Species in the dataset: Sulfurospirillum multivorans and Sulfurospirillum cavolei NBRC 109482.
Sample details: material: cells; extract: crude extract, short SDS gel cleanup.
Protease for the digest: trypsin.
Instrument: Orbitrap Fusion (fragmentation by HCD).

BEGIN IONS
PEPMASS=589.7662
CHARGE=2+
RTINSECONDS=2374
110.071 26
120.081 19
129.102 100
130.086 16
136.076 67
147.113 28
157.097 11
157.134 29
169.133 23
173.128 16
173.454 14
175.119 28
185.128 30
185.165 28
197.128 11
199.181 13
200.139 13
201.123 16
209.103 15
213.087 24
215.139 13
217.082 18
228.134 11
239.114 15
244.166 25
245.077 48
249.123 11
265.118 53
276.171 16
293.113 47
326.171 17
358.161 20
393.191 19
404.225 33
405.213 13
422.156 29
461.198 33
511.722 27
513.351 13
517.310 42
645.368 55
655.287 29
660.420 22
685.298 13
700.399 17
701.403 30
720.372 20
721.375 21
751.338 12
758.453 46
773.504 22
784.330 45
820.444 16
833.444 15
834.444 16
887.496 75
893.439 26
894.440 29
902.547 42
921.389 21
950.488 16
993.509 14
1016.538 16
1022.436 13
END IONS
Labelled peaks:
  175.119 y1
  393.191 y3
  655.287 y5
  784.330 y6
  921.389 y7
  461.198 y7++
  1022.436 y8
  511.722 y8++
  157.097 b2
  129.102 a2
  110.071 H immonium
  120.081 F immonium
Interpretation: GVTHEFDSMR
How sure: high, 99%
Molecular formula: C49H75N15O17S; Calculated mass: 1177.5186 Da; Precursor error: -0.6 ppm; Matched intensity: 22%; Bond coverage: 6 of 9; Observed mass: 1177.518 Da; Termini: one end was not made by the enzyme; Residues whose order the peaks leave open: G1-V2, F6-D7, S8-M9